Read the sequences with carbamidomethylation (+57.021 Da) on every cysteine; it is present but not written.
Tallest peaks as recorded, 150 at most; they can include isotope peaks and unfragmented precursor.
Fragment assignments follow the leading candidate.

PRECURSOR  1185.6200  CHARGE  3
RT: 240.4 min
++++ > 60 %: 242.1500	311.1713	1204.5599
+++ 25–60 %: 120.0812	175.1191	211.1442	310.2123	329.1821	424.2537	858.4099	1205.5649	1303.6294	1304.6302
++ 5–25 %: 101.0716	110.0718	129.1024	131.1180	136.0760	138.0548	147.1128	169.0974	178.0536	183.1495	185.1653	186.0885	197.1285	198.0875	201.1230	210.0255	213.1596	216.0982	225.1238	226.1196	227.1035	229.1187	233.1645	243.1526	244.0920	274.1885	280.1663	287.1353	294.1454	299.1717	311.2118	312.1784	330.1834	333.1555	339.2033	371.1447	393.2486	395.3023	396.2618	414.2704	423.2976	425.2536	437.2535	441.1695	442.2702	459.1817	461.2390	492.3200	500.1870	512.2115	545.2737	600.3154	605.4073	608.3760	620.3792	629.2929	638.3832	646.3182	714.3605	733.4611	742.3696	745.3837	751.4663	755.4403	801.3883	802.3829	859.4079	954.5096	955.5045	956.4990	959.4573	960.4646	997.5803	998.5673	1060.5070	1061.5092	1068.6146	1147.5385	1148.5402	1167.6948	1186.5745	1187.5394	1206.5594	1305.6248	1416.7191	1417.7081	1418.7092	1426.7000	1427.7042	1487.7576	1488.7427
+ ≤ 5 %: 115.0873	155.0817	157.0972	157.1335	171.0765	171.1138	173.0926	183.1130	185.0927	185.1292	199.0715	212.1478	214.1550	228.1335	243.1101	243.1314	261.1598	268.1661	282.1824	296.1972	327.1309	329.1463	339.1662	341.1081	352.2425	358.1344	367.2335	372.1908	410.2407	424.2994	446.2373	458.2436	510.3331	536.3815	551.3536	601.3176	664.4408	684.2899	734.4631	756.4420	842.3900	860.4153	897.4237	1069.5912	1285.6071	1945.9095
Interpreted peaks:
mz,ion
175.1191,y1 +R
274.1885,y2 +V
437.2535,y3 +Y
600.3154,y4 +Y
714.3605,y5 +N
801.3883,y6 +S
858.4099,y7 +G
959.4573,y8 +T
1060.5070,y9 +T
1147.5385,y10 +S
1204.5599,y11 +G
1303.6294,y12 +V
1416.7191,y13 +I
1487.7576,y14 +A
242.1500,b2 +IQ
329.1821,b3 +S
442.2702,b4 +I
751.4663,b7 +PLV
1187.5394,y11-NH3
1285.6071,y12-H2O
225.1238,b2-NH3
311.1713,b3-H2O
424.2537,b4-H2O
733.4611,b7-H2O
214.1550,a2
414.2704,a4
129.1024,int(VG-CO)
155.0817,int(TA-H2O)
157.0972,int(VG)
157.1335,int(AI-CO)
171.1138,int(IG)
173.0926,int(TA)
183.1130,int(SI-H2O)
183.1495,int(IP-CO)
185.1292,int(AI)
185.1653,int(LV-CO)
186.0885,int(GQ)
198.0875,int(QS-H2O)
201.1230,int(SI)
211.1442,int(IP)
213.1596,int(LV)
216.0982,int(QS)
233.1645,int(FL-CO)
244.0920,int(DQ)
261.1598,int(FL)
299.1717,int(IGQ)
310.2123,int(PLV)
333.1555,int(GQF)
423.2976,int(IPLV)
446.2373,int(IGQF)
461.2390,int(FLEA)
608.3760,int(PLVIGQ)
101.0716,immonium Q
120.0812,immonium F
136.0760,immonium Y
212.1478,int(IP) M+1
243.1526,b2 M+1
330.1834,b3 M+1
424.2994,int(IPLV) M+1
425.2536,b4-H2O M+1
601.3176,y4 M+1
734.4631,b7-H2O M+1
859.4079,y7 M+1
860.4153,y7 M+2
960.4646,y8 M+1
1061.5092,y9 M+1
1148.5402,y10 M+1
1205.5649,y11 M+1
1206.5594,y11 M+2
1304.6302,y12 M+1
1305.6248,y12 M+2
Proposed sequence: IQSIPLVIGQFLEAVDQN[Deamidated]TAIVGSTTGSNYYVR
Match probability: 35%
Next best: IQSIPLVIGQFLEAVDQNTAIVGSTTGSNYYVR as its M+1 isotope (confidence 30%); IQSIPLVIGQFLEAVDQ[Deamidated]NTAIVGSTTGSNYYVR (confidence 25%); IQSIPLVIGQ[Deamidated]FLEAVDQNTAIVGSTTGSNYYVR (confidence 10%)
Protein match: 26S proteasome regulatory subunit 6B (PSMC4, P43686)
Position in protein: 82-114
Species: Homo sapiens
Precursor neutral mass: 3553.838 Da

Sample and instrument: Sample: Homo sapiens. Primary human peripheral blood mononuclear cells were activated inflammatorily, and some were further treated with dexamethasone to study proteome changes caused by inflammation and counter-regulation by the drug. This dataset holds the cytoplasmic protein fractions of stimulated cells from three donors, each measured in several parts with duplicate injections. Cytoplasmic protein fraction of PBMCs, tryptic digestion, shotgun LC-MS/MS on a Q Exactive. Sample conditions: material: peripheral blood mononuclear cells; treatment: inflammatory stimulation; extract: cytoplasmic protein fraction; method: Q Exactive, shotgun LC-MS/MS. Cleavage enzyme: trypsin. The peptide ions were fragmented by HCD.